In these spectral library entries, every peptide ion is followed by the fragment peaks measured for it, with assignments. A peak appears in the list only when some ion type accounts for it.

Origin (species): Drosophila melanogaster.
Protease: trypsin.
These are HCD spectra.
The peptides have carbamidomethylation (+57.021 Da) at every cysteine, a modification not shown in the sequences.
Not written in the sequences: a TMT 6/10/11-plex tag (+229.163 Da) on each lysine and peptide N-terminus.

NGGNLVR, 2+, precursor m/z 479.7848
112.087	66 = imm. R-NH3
115.051	24 = int. GG
157.109	22 = y1-H2O
158.093	186 = y1-NH3
172.072	60 = int. GN
175.119	649 = y1
185.165	45 = int. LV-CO
200.140	31 = int. NL-CO
213.160	25 = int. LV
228.135	30 = int. NL
229.093	143 = int. GGN
230.170	330 = intact tag
257.161	74 = y2-NH3
274.188	57 = y2
285.156	31 = int. GNL
316.218	38 = a1
342.177	77 = int. GGNL
344.213	106 = b1
370.245	25 = y3-NH3
373.240	23 = a2
387.272	23 = y3
401.234	76 = b2
441.230	22 = b3-NH3
458.256	219 = b3
484.288	31 = y4-NH3
544.304	279 = a4
555.273	39 = b4-NH3
558.336	20 = y5
572.299	999 = b4
598.330	23 = y6-NH3
615.358	59 = y6
657.389	231 = a5
685.383	123 = b5
Match confidence: 99%

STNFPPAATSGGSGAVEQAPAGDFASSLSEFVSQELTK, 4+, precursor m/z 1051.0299
120.081	263 = imm. F
141.103	61 = int. PA-CO
145.061	27 = int. SG
169.098	83 = int. PA
184.072	25 = int. SGG-H2O
200.103	31 = int. QA
201.124	29 = int. SL
202.083	28 = int. SGG
216.098	71 = int. TN
217.082	36 = int. SE
226.119	57 = int. PAG
229.119	43 = int. VE
230.170	145 = intact tag
240.098	77 = int. EQ-H2O
258.109	67 = int. EQ
266.150	73 = int. PPA
311.135	32 = int. EQA-H2O
317.203	27 = b1
329.146	25 = int. EQA
337.188	70 = int. PPAA
341.146	311 = int. PAGD
345.141	42 = int. SQE
357.177	52 = int. VEQ
364.151	34 = int. SEF
376.277	320 = y1
391.162	30 = int. AGDF
418.251	33 = b2
428.215	28 = int. AVEQ
438.236	41 = int. PPAAT
460.220	67 = int. TNFP
477.325	396 = y2
488.215	79 = int. PAGDF
504.299	29 = a3
532.294	302 = b3
559.253	102 = int. PAGDFA
590.409	302 = y3
651.368	272 = a4
679.363	999 = b4
701.441	32 = y4-H2O
719.452	233 = y4
776.416	98 = b5
830.485	41 = y5-NH3
847.511	116 = y5
934.544	430 = y6
944.507	266 = b7
987.547	28 = a8
1015.543	277 = b8
1033.613	143 = y7
1116.593	130 = b9
1180.681	107 = y8
1203.625	63 = b10
1260.646	34 = b11
1309.724	50 = y9
1317.668	29 = b12
1396.757	108 = y10
1404.701	30 = b13
1509.842	30 = y11
1532.759	44 = b15
1596.875	27 = y12
1597.877	29 = y12 iso1
1683.905	36 = y13
Match confidence: 99%